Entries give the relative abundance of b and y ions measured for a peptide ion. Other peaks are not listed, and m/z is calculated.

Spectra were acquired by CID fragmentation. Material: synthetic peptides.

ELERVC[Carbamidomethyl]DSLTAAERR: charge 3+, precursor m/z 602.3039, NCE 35
175.119 0.098 y1
264.642 0.037 b4^2+
266.154 0.024 y4^2+
301.672 0.049 y5^2+
314.177 0.037 b5^2+
331.220 0.073 y2
352.196 0.049 y6^2+
372.177 0.024 b3
452.254 1.000 y8^2+
460.263 0.037 y3
495.221 0.073 b8^2+
509.767 0.183 y9^2+
528.278 0.049 b4
531.300 0.098 y4
551.763 0.024 b9^2+
627.346 0.037 b5
637.806 0.012 b11^2+
639.317 0.110 y11^2+
673.324 0.049 b12^2+
703.385 0.073 y6
717.368 0.037 y12^2+
781.889 0.049 y13^2+
787.377 0.024 b6
816.469 0.281 y7
902.404 0.415 b7
903.501 0.110 y8
989.436 0.061 b8
1018.528 0.037 y9
1102.520 0.024 b9
1474.684 0.146 b13

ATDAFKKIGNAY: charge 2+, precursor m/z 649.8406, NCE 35
253.118 0.080 y2
288.119 0.260 b3
359.156 0.220 b4
367.161 0.020 y3
397.232 0.020 y7^2+
424.183 0.060 y4
438.253 0.020 b8^2+
466.764 0.040 b9^2+
470.766 0.080 y8^2+
506.225 1.000 b5
523.785 0.170 b10^2+
537.267 0.160 y5
559.304 0.230 b11^2+
563.798 0.780 y10^2+
614.322 0.320 y11^2+
634.320 0.040 b6
665.362 0.550 y6
762.414 0.170 b7
793.457 0.700 y7
875.499 0.310 b8
932.520 0.090 b9
940.525 0.540 y8
1011.562 0.120 y9
1046.563 0.040 b10
1117.600 0.020 b11
1126.589 0.120 y10

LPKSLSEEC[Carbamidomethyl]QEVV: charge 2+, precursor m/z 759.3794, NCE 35
339.239 0.070 b3
346.197 0.010 y3
426.271 0.030 b4
474.256 0.040 y4
522.755 0.010 b9^2+
539.355 0.070 b5
586.784 0.050 b10^2+
626.387 0.090 b6
634.286 0.060 y5
651.306 0.240 b11^2+
700.840 1.000 b12^2+
702.837 0.120 y12^2+
884.472 0.120 b8
892.372 0.010 y7
979.404 0.030 y8
1044.503 0.060 b9
1092.488 0.010 y9
1172.562 0.060 b10
1179.520 0.030 y10
1301.604 0.080 b11
1307.615 0.010 y11